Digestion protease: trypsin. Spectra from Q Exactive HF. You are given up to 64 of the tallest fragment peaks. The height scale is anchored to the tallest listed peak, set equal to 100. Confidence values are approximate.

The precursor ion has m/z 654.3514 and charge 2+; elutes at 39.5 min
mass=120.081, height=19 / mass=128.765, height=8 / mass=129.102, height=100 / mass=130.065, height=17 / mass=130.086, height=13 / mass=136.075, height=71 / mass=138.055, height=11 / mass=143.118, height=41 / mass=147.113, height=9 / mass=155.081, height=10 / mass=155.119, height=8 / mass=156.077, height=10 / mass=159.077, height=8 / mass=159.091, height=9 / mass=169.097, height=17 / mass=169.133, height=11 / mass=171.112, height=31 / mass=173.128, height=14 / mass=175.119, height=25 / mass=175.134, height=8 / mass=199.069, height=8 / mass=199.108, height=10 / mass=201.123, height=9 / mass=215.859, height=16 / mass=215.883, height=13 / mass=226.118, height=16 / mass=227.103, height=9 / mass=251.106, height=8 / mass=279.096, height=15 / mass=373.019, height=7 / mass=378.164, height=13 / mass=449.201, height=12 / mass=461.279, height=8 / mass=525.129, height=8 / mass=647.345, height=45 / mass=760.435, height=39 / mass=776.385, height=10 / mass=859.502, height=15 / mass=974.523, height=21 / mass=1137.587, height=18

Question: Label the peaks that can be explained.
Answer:
Imm-Y: 136.075
a(2): 143.118
b(2): 171.112
y(1): 175.119
YD internal: 279.096
VYD internal: 378.164
b(4): 449.201
y(4): 461.279
y(6): 647.345
y(7): 760.435
y(8): 859.502
y(9): 974.523
y(10): 1137.587

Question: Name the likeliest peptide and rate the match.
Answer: AVYDVIGEGKTR
Confidence in the match: secure
Could also be: none

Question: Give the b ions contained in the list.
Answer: b2 and b4.